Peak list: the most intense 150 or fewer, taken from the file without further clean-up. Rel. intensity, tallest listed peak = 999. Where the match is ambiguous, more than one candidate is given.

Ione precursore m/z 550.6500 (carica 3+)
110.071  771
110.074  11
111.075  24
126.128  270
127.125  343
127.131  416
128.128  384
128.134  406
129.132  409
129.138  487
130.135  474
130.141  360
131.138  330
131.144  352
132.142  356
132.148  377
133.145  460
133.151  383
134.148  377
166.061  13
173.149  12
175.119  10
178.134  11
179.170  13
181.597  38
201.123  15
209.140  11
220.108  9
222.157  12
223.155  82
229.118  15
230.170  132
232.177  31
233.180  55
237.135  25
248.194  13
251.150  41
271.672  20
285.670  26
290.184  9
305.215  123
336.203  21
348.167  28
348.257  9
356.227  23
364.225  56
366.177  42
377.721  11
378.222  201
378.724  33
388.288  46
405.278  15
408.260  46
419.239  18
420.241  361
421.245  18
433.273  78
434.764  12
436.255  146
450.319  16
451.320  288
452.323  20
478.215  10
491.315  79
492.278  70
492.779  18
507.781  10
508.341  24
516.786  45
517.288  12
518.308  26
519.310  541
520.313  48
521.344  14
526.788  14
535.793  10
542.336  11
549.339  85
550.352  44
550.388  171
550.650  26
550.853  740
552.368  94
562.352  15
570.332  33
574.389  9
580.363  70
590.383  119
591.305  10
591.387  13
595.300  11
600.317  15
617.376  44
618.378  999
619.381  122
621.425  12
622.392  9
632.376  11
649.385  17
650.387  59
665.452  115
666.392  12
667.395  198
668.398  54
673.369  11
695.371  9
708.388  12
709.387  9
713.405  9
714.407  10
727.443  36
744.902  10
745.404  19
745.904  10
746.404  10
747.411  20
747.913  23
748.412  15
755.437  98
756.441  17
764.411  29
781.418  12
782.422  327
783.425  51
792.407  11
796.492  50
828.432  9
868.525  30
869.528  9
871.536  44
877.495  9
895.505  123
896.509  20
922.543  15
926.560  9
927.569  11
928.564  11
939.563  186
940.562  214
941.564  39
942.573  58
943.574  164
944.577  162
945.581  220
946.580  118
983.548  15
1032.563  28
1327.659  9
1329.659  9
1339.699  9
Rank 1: [+304.2071]-DVVHIDSEK[+304.2071], very high
Mods: a TMTpro tag on the N-terminus and a TMTpro tag on K9; Calculated mass: 1648.9281 Da; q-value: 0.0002; From protein: Protein disulfide-isomerase A5 (Pdia5, Q921X9); Residues: 150-158; Species: Mus musculus; Neutral mass: 1648.928 Da; Order not fixed by the main ion series: none
Peak annotations:
y1	451.320
y2	580.363
y3	667.395
y4	782.422
y5	895.505
y6	1032.563
y6^2+	516.786
b1	420.241
b2	519.310
b3	618.378
b4	755.437
b4^2+	378.222
b5	868.525
b5^2+	434.764
b6	983.548
b6^2+	492.278
b7^2+	535.793
b8^2+	600.317
y2-18	562.352
y3-18	649.385
y4-18	764.411
y5-18	877.495
y6-18^2+	507.781
b7-18^2+	526.788
b8-18^2+	591.305
a2	491.315
a3	590.383
a4	727.443
precursor^3+	550.650
int. ID-28	201.123
int. VH-28	209.140
int. HI-28	223.155
int. ID	229.118
int. VH	237.135
int. HI	251.150
int. VVH	336.203
int. HID	366.177
immonium H	110.071
whole tag	305.215
reporter ion	126.128
reporter ion	127.125
reporter ion	127.131
reporter ion	128.128
reporter ion	128.134
reporter ion	129.132
reporter ion	129.138
reporter ion	130.135
reporter ion	130.141
reporter ion	131.138
reporter ion	131.144
reporter ion	132.142
reporter ion	132.148
reporter ion	133.145
reporter ion	133.151
reporter ion	134.148
immonium H iso1	111.075
b4^2+ iso1	378.724
b1 iso1	421.245
y1 iso1	452.323
b6^2+ iso1	492.779
y6^2+ iso1	517.288
b2 iso1	520.313
a3 iso1	591.387
b3 iso1	619.381
y3 iso1	668.398
b4 iso1	756.441
y4 iso1	783.425
b5 iso1	869.528
y5 iso1	896.509

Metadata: Organism(s): Mus musculus. The sample: material: liver; mixed channels: liver from 8 mouse strains (129S1/SvImJ, A/J, C57BL/6J, CAST/EiJ, NOD/ShiLtJ, NZO/HlLtJ, PWK/PhJ, WSB/EiJ). Proteins were digested with trypsin. The instrument in this experiment was Orbitrap Eclipse; ions were fragmented by HCD.